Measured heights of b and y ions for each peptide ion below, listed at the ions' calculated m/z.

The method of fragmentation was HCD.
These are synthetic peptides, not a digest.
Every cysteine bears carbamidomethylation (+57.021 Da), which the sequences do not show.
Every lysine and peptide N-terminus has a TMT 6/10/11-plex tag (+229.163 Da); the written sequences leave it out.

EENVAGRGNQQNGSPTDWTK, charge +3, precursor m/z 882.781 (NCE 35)
359.213 22 b1
376.276 50 y1
477.323 33 y2
488.255 17 b2
488.769 6 y6²⁺
493.267 11 b7²⁺
602.298 22 b3
642.828 11 b10²⁺
663.403 100 y3
701.367 28 b4
706.858 11 b11²⁺
763.879 17 b12²⁺
772.404 22 b5
778.430 22 y4
792.390 11 b13²⁺
829.425 17 b6
835.906 22 b14²⁺
879.477 11 y5
973.488 6 y16²⁺
976.530 56 y6
992.470 94 b17²⁺
1063.562 11 y7
1080.043 11 y18²⁺
1120.584 11 y8
1136.033 17 b19²⁺
1144.564 11 y19²⁺
1234.627 11 y9

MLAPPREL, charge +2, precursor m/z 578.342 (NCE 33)
132.102 3 y1
261.145 3 y2
361.211 39 b1
417.246 2 y3
448.273 45 b6²⁺
474.295 32 b2
512.794 23 b7²⁺
514.298 4 y4
545.332 100 b3
611.351 39 y5
642.385 5 b4
682.388 27 y6
795.472 32 y7

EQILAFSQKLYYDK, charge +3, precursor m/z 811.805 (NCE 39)
359.213 51 b1
376.276 100 y1
487.271 67 b2
491.303 21 y2
600.355 43 b3
644.389 6 y6²⁺
654.366 21 y3
708.419 3 y7²⁺
713.440 30 b4
751.935 5 y8²⁺
752.450 26 b9²⁺
784.477 29 b5
808.992 7 b10²⁺
817.429 25 y4
825.469 5 y9²⁺
860.987 6 y10²⁺
890.524 4 b11²⁺
917.529 6 y11²⁺
930.513 13 y5
931.545 18 b6
972.056 2 b12²⁺
974.071 3 y12²⁺
1018.577 5 b7
1029.569 9 b13²⁺
1038.101 3 y13²⁺
1146.636 3 b8
1287.771 2 y6
1502.862 1 y8
1503.894 1 b9

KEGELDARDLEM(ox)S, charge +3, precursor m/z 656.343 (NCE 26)
106.050 1 y1
253.085 6 y2
294.218 3 b1²⁺
358.739 14 b2²⁺
382.128 1 y3
387.250 3 b3²⁺
451.771 13 b4²⁺
508.313 5 b5²⁺
565.827 100 b6²⁺
601.345 2 b7²⁺
736.909 3 b9²⁺
793.451 2 b10²⁺
837.377 19 y7
857.972 4 b11²⁺
1065.488 2 y9
1251.552 2 y11

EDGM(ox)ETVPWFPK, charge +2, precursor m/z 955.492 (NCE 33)
359.213 7 b1
376.276 8 y1
473.328 100 y2
474.240 21 b2
531.261 2 b3
620.397 15 y3
678.297 1 b4
806.476 2 y4
807.339 3 b5
903.529 29 y5
908.387 6 b6
1002.597 2 y6
1007.455 10 b7
1103.645 1 y7
1290.587 1 b9
1437.656 1 b10

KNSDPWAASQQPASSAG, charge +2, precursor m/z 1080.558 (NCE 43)
147.076 13 y2
234.108 4 y3
321.140 7 y4
489.230 17 y6
587.428 22 b1
664.872 17 b8²⁺
701.471 13 b2
708.388 7 b9²⁺
772.417 4 b10²⁺
788.503 7 b3
903.530 100 b4
1000.583 2 b5
1186.662 9 b6
1257.699 7 b7
1328.736 4 b8

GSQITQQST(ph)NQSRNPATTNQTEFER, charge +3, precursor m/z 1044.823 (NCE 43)
175.119 76 y1
287.192 21 b1
304.162 6 y2
374.224 34 b2
451.230 35 y3
502.282 100 b3
580.273 10 y4
615.366 52 b4
681.320 12 y5
716.414 31 b5
809.379 6 y6
844.473 25 b6
863.410 7 b13²⁺
923.422 11 y7
946.946 6 y16²⁺
972.531 16 b7
1024.469 13 y8
1125.517 10 y9
1196.554 9 y10
1293.607 26 y11
1407.650 7 y12

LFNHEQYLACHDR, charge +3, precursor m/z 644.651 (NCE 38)
175.119 50 y1
290.146 7 y2
343.254 17 b1
371.216 53 b4²⁺
435.737 54 b5²⁺
490.323 22 b2
499.766 52 b6²⁺
581.298 11 b7²⁺
587.235 17 y4
604.366 100 b3
658.273 40 y5
673.359 3 b9²⁺
741.424 13 b4
771.357 30 y6
870.467 9 b5
934.420 27 y7
1062.479 18 y8
1191.521 6 y9

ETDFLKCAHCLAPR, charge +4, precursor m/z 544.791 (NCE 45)
175.119 28 y1
272.172 17 y2
343.209 17 y3
359.213 15 b1
377.195 3 y6²⁺
456.293 28 y4
460.260 9 b2
574.290 4 b10³⁺
575.287 100 b3
596.853 36 b6²⁺
616.324 46 y5
671.358 3 y9²⁺
676.868 18 b7²⁺
712.386 8 b8²⁺
722.356 42 b4
753.382 14 y6
824.420 6 y7
835.440 10 b5
984.450 7 y8

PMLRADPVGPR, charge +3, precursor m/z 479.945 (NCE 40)
175.119 21 y1
263.161 4 y5²⁺
272.172 3 y2
329.193 10 y3
364.228 12 b4²⁺
399.747 3 b5²⁺
428.262 5 y4
457.260 95 b6²⁺
458.263 29 b2
505.786 6 b7²⁺
525.314 100 y5
555.321 3 b8²⁺
556.306 2 y10²⁺
571.348 7 b3
583.831 8 b9²⁺
640.341 3 y6
913.513 2 b6

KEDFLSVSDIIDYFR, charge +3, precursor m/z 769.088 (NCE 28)
175.119 13 y1
358.739 8 b2²⁺
416.252 100 b3²⁺
485.251 51 y3
489.787 18 b4²⁺
546.329 40 b5²⁺
589.845 30 b6²⁺
600.278 7 y4
639.379 34 b7²⁺
682.895 14 b8²⁺
713.362 11 y5
740.408 65 b9²⁺
796.950 26 b10²⁺
826.446 20 y6
853.492 9 b11²⁺
911.006 52 b12²⁺
941.473 4 y7
992.538 5 b13²⁺
1028.505 22 y8
1066.072 4 b14²⁺
1127.573 6 y9
1214.605 11 y10
1327.689 4 y11
1474.758 10 y12

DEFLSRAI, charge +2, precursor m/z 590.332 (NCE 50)
132.102 15 y1
203.139 9 y2
345.197 52 b1
359.240 4 y3
474.240 100 b2
489.266 5 b6²⁺
559.356 3 y5
621.308 69 b3
734.392 18 b4
821.424 6 b5
835.467 10 y7

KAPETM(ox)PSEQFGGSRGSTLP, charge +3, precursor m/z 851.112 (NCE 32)
116.071 62 y1
229.155 14 y2
294.218 10 b1²⁺
329.736 29 b2²⁺
442.784 57 b4²⁺
493.308 86 b5²⁺
566.825 100 b6²⁺
587.428 24 b1
615.352 5 b7²⁺
658.465 24 b2
658.868 14 b8²⁺
710.347 24 y14²⁺
717.389 14 y7
723.389 38 b9²⁺
774.410 14 y8
787.418 38 b10²⁺
831.432 52 y9
860.953 14 b11²⁺
884.561 14 b4
889.463 5 b12²⁺
978.500 48 y10
985.608 19 b5
1106.559 33 y11
1132.644 19 b6
1162.091 14 b18²⁺
1218.633 14 b19²⁺
1235.601 19 y12
1322.634 14 y13
1419.686 48 y14

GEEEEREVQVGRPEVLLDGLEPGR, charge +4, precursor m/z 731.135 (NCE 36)
175.119 17 y1
329.193 100 y3
480.235 8 b6²⁺
543.279 33 b12³⁺
545.277 17 b3
618.645 17 b14³⁺
628.341 75 y6
658.320 8 b9²⁺
674.319 50 b4
707.059 17 y19³⁺
743.368 25 y7
750.073 58 y20³⁺
765.399 92 b18³⁺
784.406 17 b19³⁺
793.087 8 y21³⁺
803.362 8 b5
822.101 17 b20³⁺
856.452 33 y8
865.115 75 b21³⁺
867.979 8 y16²⁺
916.473 8 b23³⁺
969.536 17 y9
982.034 8 y18²⁺
1068.605 8 y10
1294.700 17 y12